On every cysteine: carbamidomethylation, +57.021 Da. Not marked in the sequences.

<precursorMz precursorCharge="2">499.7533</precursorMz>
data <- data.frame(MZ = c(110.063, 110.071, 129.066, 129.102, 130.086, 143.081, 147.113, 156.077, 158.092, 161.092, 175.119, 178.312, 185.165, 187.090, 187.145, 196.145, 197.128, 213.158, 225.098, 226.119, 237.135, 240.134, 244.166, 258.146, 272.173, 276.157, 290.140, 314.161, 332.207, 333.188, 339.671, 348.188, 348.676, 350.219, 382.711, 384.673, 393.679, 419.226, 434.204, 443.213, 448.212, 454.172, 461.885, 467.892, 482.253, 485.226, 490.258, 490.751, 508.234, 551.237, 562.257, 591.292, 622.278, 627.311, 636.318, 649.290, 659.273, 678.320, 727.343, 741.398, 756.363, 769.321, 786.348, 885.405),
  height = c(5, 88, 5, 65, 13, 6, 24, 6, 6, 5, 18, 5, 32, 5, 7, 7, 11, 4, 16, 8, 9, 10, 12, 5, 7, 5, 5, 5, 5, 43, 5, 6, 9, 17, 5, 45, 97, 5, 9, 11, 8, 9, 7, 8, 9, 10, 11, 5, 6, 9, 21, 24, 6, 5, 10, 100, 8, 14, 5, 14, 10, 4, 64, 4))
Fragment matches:
175.119,y1
333.188,y3
448.212,y4
562.257,y5
649.290,y6
786.348,y7
393.679,y7^2+
443.213,y8^2+
213.158,b2
350.219,b3
158.092,y1-NH3
769.321,y7-NH3
384.673,y7-H2O^2+
434.204,y8-H2O^2+
332.207,b3-H2O
185.165,a2
490.751,p-H2O^2+
225.098,internal HS
237.135,internal VH
454.172,internal HSND
110.071,imm(H)
Rank 1: LVHSNDGTR (very strong, 99%)
PTMs: none; Theoretical neutral mass: 997.4941 Da; Mass error: -2.1 ppm; Share of listed intensity explained: 60%; Cleavages seen: 7 of 8; Source protein: Smoothelin (SMTN, P53814); Location: 672-680; Species: Homo sapiens; Order not fixed by the main ion series: G7-T8

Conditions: Sample: Homo sapiens. Recorded for this sample: strain: HEK293T; material: cells; genotype: control vector; treatment: control (empty vector); extract: anti-Flag immunoprecipitation. The peptides come from proteins digested with trypsin. MS/MS on Orbitrap Fusion Lumos, fragmentation by HCD.